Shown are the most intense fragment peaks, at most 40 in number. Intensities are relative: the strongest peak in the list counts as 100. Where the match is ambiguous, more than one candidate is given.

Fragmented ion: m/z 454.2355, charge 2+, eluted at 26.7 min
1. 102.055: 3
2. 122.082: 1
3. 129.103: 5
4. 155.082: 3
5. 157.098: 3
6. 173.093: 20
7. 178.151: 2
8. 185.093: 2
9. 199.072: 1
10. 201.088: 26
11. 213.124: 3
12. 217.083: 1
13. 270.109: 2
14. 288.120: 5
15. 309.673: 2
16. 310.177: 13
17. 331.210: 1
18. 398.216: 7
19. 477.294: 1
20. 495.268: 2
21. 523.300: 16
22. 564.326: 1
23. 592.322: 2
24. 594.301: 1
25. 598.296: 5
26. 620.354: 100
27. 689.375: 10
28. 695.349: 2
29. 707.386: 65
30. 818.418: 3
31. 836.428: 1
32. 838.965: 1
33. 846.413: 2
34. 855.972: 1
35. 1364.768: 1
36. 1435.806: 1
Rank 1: AESPGRPPP
Conf.: confident, 99%
Alternative assignments: none
Elemental formula: C39H62N12O13
Monoisotopic mass: 906.4559 Da
Intensity explained: 92%
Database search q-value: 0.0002
From protein: Tensin-2 (TNS2, Q63HR2)
Organism: Homo sapiens
Neutral mass: 906.456 Da
Residues whose order the peaks leave open: G5-R6
Fragment ions:
1. 102.055: 3 imm(E)
2. 122.082: 1 ?
3. 129.103: 5 ?
4. 155.082: 3 internal PG
5. 157.098: 3 internal SP-CO
6. 173.093: 20 a2
7. 178.151: 2 ?
8. 185.093: 2 internal SP
9. 199.072: 1 internal ES-H2O
10. 201.088: 26 b2
11. 213.124: 3 y2
12. 217.083: 1 internal ES
13. 270.109: 2 b3-H2O
14. 288.120: 5 b3
15. 309.673: 2 ?
16. 310.177: 13 y3
17. 331.210: 1 ?
18. 398.216: 7 internal SPGR
19. 477.294: 1 ?
20. 495.268: 2 ?
21. 523.300: 16 y5
22. 564.326: 1 ?
23. 592.322: 2 ?
24. 594.301: 1 ?
25. 598.296: 5 b6
26. 620.354: 100 y6
27. 689.375: 10 y7-H2O
28. 695.349: 2 b7
29. 707.386: 65 y7
30. 818.418: 3 y8-H2O
31. 836.428: 1 y8
32. 838.965: 1 ?
33. 846.413: 2 ?
34. 855.972: 1 ?
35. 1364.768: 1 ?
36. 1435.806: 1 ?

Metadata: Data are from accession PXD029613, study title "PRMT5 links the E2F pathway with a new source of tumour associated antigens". Derived from Homo sapiens. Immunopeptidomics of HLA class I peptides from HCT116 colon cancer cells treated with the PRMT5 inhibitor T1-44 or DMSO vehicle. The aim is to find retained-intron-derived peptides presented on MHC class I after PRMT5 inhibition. Experimental condition: strain: HCT116; material: colon cancer cells. Peptides analyzed as is, no protease digest. MS/MS acquired on Orbitrap Fusion Lumos.